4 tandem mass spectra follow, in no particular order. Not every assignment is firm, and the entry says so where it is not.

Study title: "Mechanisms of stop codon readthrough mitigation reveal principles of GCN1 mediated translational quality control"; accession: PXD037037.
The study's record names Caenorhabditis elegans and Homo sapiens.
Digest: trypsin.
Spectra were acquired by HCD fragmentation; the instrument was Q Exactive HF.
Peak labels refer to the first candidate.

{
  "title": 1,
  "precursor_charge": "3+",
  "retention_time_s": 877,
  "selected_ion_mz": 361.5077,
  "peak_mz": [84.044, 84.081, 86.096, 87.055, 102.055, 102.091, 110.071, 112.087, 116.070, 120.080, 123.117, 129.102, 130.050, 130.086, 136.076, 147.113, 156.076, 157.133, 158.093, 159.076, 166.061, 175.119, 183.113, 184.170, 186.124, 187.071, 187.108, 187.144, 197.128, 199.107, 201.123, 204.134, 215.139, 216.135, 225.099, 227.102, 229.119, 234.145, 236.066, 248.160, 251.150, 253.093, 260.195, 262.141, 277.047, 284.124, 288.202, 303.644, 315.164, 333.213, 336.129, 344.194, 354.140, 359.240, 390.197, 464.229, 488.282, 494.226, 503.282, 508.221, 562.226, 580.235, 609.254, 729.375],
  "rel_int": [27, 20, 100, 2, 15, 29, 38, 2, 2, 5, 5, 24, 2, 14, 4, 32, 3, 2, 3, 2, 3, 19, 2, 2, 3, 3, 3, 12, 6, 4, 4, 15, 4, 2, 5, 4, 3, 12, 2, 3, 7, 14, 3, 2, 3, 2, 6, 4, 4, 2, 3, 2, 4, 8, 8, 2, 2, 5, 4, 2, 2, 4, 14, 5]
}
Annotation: [(84.044, "Imm-E-H2O"), (84.081, "Imm-K-NH3"), (86.096, "Imm-L/I"), (102.055, "Imm-E"), (110.071, "Imm-H"), (129.102, "y1-H2O"), (130.086, "y1-NH3"), (147.113, "y1"), (159.076, "GE-CO internal"), (186.124, "y2-H2O"), (187.071, "GE internal"), (187.108, "y2-NH3"), (199.107, "PE-CO internal"), (204.134, "y2"), (225.099, "DH-CO internal"), (227.102, "PE internal"), (253.093, "DH internal"), (315.164, "y3-H2O"), (336.129, "b3-H2O"), (354.140, "b3"), (390.197, "y4"), (503.282, "y5"), (562.226, "b5-H2O"), (580.235, "b5"), (729.375, "y7")]
Top candidate: TDHPEIGEGK (prob. 0.99)
Theoretical neutral mass: 1081.5040 Da; From protein: MICOS complex subunit MIC60 (IMMT, Q16891)

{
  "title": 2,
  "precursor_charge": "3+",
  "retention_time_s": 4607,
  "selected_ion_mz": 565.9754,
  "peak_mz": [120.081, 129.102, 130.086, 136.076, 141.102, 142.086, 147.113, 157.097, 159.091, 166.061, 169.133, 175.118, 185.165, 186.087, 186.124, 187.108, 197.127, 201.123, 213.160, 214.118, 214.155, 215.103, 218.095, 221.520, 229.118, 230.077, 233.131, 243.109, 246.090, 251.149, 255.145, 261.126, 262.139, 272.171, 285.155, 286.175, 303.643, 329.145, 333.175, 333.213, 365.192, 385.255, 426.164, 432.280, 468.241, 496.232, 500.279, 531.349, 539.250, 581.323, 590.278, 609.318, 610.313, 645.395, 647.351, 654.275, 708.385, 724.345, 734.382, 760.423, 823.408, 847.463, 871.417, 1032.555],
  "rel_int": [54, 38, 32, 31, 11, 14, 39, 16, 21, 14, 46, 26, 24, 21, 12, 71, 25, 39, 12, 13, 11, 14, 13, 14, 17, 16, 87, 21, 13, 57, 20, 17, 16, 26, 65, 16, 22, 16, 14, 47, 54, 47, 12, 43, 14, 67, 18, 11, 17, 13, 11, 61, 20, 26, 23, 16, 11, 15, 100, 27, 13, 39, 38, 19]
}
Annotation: [(129.102, "y1-H2O"), (130.086, "y1-NH3"), (147.113, "y1"), (251.149, "b2"), (329.145, "DNV internal"), (333.213, "y2"), (365.192, "b3"), (432.280, "y3"), (468.241, "a4"), (496.232, "b4"), (531.349, "y4"), (581.323, "a5"), (609.318, "b5"), (645.395, "y5"), (708.385, "b6"), (760.423, "y6"), (823.408, "b7")]
Top candidate: LHNMIVDLDNVVK(cm)K (prob. 0.75)

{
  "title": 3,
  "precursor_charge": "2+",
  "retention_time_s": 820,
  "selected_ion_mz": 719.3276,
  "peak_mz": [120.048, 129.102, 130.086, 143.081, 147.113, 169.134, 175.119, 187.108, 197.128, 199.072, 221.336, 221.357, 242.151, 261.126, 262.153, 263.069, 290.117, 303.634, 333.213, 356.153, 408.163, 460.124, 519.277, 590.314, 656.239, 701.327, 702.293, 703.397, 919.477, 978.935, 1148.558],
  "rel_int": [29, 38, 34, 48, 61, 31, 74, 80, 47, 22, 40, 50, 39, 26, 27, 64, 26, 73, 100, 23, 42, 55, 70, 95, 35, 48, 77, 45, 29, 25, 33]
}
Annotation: [(129.102, "y1-H2O"), (130.086, "y1-NH3"), (143.081, "b2"), (147.113, "y1"), (242.151, "IAG internal"), (290.117, "b3"), (333.213, "y2"), (519.277, "y4"), (590.314, "y5"), (703.397, "y6"), (919.477, "y8")]
Top candidate: AAM(ox)DNSEIAGEK(cm)K (prob. 0.75)

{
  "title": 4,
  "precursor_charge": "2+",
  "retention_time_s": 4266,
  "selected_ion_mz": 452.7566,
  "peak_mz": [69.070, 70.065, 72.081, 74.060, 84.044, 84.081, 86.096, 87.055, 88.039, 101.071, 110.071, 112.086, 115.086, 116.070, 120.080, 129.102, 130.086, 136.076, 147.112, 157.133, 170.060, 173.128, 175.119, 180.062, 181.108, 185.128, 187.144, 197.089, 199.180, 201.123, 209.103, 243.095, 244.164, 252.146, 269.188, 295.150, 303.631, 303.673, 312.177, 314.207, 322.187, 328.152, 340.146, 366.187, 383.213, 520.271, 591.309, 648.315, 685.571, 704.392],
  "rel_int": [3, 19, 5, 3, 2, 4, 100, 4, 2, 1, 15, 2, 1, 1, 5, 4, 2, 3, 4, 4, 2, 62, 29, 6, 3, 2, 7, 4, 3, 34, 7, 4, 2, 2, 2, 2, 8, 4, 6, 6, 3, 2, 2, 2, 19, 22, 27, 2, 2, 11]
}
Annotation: [(86.096, "Imm-L/I"), (110.071, "Imm-H"), (112.086, "Imm-R-NH3"), (157.133, "IA-CO internal"), (173.128, "a2"), (175.119, "y1"), (181.108, "AH-CO internal"), (185.128, "IA internal"), (201.123, "b2"), (209.103, "AH internal"), (295.150, "y2-NH3"), (312.177, "y2"), (314.207, "b3"), (322.187, "IAH internal"), (366.187, "y3-NH3"), (383.213, "y3"), (520.271, "y4"), (591.309, "y5"), (704.392, "y6")]
Top candidate: SLIAHAHR (prob. 0.99)
Theoretical neutral mass: 903.5039 Da; From protein: MICOS complex subunit MIC60 (IMMT, Q16891)